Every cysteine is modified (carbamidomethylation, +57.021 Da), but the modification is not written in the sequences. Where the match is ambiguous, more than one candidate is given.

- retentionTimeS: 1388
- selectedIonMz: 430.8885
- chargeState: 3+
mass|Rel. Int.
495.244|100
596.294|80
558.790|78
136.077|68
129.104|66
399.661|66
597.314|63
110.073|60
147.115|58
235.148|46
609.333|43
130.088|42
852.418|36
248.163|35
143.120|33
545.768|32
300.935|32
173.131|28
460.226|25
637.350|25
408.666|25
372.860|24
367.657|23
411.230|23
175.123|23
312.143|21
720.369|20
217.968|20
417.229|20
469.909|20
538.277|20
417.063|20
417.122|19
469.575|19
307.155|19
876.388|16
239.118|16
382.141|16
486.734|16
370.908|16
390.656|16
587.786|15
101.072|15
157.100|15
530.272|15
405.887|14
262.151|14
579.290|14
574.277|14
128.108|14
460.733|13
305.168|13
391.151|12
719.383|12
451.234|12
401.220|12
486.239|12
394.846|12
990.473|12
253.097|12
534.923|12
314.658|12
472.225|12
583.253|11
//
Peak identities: {"y1": 147.115, "y2": 248.163, "y3": 411.230, "y5": 609.333, "y5^2": 305.168, "y7": 852.418, "y8^2": 495.244, "y9^2": 545.768, "y10^2": 596.294, "y1-H2O": 129.104, "y1-NH3": 130.088, "y6-H2O": 719.383, "y6-NH3": 720.369, "y8-H2O^2": 486.239, "y8-NH3^2": 486.734, "y10-NH3^2": 587.786, "a2": 173.131, "immonium Q": 101.072, "immonium H": 110.073, "immonium Y": 136.077}
Assignment: VTTHDQPTYTK - 99%
Mods: none
Formula: C56H87N15O20
Mass error: +14.3 ppm
From protein: Alanine dehydrogenase (ald, A0AAW9JKQ8)
Taxon: Carnobacterium maltaromaticum
Precursor neutral mass: 1289.644 Da

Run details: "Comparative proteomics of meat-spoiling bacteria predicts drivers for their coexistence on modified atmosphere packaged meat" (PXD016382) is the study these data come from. The proteins were cleaved with trypsin. Which instrument and fragmentation? Q Exactive HF-X and HCD.